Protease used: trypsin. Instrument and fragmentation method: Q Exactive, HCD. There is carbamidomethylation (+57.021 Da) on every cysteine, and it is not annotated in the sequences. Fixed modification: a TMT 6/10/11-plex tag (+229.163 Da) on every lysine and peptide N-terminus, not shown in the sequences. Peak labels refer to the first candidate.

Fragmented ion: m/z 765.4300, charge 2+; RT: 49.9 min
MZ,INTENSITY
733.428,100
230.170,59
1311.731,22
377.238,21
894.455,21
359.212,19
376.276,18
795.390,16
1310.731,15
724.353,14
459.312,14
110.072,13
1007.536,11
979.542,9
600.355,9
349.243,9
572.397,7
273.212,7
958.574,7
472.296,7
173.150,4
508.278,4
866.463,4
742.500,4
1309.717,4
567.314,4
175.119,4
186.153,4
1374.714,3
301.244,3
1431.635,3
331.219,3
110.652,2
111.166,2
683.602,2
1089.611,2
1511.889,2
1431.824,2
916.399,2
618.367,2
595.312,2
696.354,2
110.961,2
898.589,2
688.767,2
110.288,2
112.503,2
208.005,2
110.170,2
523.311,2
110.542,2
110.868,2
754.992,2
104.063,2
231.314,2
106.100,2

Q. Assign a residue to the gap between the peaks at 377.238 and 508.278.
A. The peaks are 131.040 apart, matching methionine (M) with residue mass 131.040.

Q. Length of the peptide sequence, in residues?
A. It contains 9 residues.

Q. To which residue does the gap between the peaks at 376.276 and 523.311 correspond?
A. The spacing comes out at 147.035. That corresponds to methionine (M) with oxidation, residue mass 147.035.

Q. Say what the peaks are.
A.
376.276 → y1
523.311 → y2
377.238 → b1
508.278 → b2
595.312 → b3
724.353 → b4
795.390 → b5
894.455 → b6
1007.536 → b7
459.312 → y2-CH4SO
572.397 → y3-CH4SO
742.500 → y5-CH4SO
958.574 → y7-CH4SO
1089.611 → y8-CH4SO
349.243 → a1
567.314 → a3
696.354 → a4
866.463 → a6
979.542 → a7
733.428 → p-CH4SO++
230.170 → tag ion

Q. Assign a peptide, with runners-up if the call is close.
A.
- FMSEAVIM(ox)K | 99%

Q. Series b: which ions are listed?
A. b1, b2, b3, b4, b5, b6 and b7.

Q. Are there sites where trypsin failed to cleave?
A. Missed cleavages: none.

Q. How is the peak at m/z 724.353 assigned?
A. m/z 724.353 is b4: the first 4 residues (FMSE), charge 1+.

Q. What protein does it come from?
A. Protein-tyrosine kinase 2-beta (Ptk2b, P70600), residues 471 to 479.